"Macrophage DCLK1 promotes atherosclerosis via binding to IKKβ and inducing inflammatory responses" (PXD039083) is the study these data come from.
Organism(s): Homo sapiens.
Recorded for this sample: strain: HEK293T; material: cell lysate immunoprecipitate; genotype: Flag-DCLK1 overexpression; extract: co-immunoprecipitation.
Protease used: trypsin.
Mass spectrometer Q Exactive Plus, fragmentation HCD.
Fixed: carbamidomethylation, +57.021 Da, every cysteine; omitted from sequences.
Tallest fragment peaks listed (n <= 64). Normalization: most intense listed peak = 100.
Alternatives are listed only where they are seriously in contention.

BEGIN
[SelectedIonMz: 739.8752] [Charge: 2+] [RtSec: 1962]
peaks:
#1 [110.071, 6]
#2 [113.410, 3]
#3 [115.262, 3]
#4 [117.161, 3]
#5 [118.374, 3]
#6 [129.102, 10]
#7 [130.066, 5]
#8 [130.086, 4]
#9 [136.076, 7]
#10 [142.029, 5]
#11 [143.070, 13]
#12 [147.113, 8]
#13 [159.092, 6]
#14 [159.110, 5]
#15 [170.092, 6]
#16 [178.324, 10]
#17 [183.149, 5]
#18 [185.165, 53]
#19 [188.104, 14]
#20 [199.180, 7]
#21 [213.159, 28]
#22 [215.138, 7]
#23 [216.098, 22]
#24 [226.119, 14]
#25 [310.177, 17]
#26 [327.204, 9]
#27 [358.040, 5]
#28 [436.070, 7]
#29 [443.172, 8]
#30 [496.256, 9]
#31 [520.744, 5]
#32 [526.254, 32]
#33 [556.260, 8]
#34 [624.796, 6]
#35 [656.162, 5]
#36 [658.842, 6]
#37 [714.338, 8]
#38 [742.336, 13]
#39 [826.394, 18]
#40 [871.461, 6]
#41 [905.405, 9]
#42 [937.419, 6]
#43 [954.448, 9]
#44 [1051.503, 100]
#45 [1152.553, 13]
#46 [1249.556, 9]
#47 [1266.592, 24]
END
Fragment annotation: 129.102 -> y1-H2O | 130.086 -> y1-NH3 | 136.076 -> Y immonium | 147.113 -> y1 | 159.092 -> W immonium | 185.165 -> a2 | 188.104 -> internal-NT-CO | 213.159 -> b2 | 216.098 -> internal-NT | 226.119 -> internal-PQ | 310.177 -> y2 | 327.204 -> b3 | 443.172 -> internal-PQGC | 496.256 -> y3 | 526.254 -> y8^2 | 556.260 -> internal-PQGCL | 624.796 -> y10-H2O^2 | 742.336 -> internal-PQGCLW | 826.394 -> y6 | 937.419 -> y7-NH3 | 954.448 -> y7 | 1051.503 -> y8 | 1152.553 -> y9 | 1249.556 -> y10-NH3 | 1266.592 -> y10
ID: IVNTPQGCLWYK
Confidence in the match: 0.99
Modified residues: only the fixed ones | Monoisotopic mass: 1477.7388 Da | Error: -2.0 ppm | Intensity explained: 77% | Bond coverage: 8 of 11 | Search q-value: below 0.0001 | Protein match: Nardilysin (NRDC, O43847)